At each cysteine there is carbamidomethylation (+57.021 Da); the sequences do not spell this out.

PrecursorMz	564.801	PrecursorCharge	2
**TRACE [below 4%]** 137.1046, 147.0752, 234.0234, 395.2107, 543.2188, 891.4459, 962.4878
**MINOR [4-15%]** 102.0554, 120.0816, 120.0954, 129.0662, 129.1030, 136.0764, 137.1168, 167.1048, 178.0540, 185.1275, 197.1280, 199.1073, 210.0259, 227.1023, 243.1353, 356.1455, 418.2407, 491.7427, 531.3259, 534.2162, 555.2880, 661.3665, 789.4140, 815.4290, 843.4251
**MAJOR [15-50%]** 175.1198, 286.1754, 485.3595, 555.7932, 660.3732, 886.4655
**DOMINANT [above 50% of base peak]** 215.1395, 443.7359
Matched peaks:
| m/z | ion |
|---|---|
| 286.1754 | y2 |
| 555.7932 | precursor-H2O^2 |
| 843.4251 | b7 |
| 185.1275 | y1 |
| 120.0816 | F immonium |
| 102.0554 | E immonium |
| 815.4290 | a7 |
| 962.4878 | y8 |
| 891.4459 | y7 |
Match: R[Label:13C(6)15N(4)]AEFTVETR[Label:13C(6)15N(4)] (confident, 99%)
Elemental formula: C35[13C]12H77N7[15N]8O16
Calculated monoisotopic mass: 1127.5838 Da
Explained intensity: 21%
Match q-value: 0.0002
Precursor neutral mass: 1127.587 Da
Order not fixed by the main ion series: E3-E7

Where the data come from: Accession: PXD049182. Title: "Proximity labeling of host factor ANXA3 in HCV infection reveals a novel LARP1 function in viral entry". SILAC-labeled Huh7.5 cells, biotin labeling, streptavidin pull-down of mixed light/heavy lysates, SDS-PAGE and in-gel trypsin digestion; nanoAcquity C18 60 min gradient, Q Exactive DDA top15 HCD. The sample: organism: Homo sapiens; hepatitis C virus; strain: Huh7.5; material: cell lysate streptavidin pull-down; extract: biotinylated proteins, streptavidin enrichment, in-gel trypsin digest. enzyme=trypsin. Fragmentation by HCD; spectra measured on Q Exactive.